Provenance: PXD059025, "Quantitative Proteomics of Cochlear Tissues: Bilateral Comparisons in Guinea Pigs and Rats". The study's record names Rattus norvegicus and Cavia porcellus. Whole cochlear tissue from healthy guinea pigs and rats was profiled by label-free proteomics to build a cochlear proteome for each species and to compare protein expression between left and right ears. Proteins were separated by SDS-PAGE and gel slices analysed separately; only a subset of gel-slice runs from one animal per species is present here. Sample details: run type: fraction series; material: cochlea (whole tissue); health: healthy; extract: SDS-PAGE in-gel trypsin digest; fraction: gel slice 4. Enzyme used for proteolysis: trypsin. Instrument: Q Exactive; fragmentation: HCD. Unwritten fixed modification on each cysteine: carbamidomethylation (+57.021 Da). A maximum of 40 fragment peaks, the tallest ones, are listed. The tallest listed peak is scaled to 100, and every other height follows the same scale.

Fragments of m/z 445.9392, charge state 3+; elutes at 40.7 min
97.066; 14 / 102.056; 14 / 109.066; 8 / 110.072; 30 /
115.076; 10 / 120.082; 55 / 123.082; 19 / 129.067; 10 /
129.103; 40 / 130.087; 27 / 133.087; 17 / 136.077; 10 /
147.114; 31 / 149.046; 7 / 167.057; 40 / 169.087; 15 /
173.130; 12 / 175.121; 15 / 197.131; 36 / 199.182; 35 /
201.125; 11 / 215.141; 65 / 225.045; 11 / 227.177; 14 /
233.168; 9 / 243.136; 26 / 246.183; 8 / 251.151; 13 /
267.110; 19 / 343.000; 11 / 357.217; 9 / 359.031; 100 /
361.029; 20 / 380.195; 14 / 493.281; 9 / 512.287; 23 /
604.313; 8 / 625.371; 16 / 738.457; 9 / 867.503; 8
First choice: ELLLEILHEVK
ID confidence: 99%
Mods: none
Chemical formula: C62H106N14O18
Backbone bonds with an ion: 7 of 10
Observed mass: 1334.796 Da
Order not shown by the fragments: E1-L2, H8-E9
Matched peaks:
* 102.06 = a1
* 110.07 = imm. H
* 129.10 = y1-H2O
* 130.09 = y1-NH3
* 147.11 = y1
* 215.14 = a2
* 243.14 = b2
* 246.18 = y2
* 357.22 = y3-H2O
* 380.20 = int(LHE)
* 493.28 = int(EILH)
* 512.29 = y4
* 625.37 = y5
* 738.46 = y6
* 867.50 = y7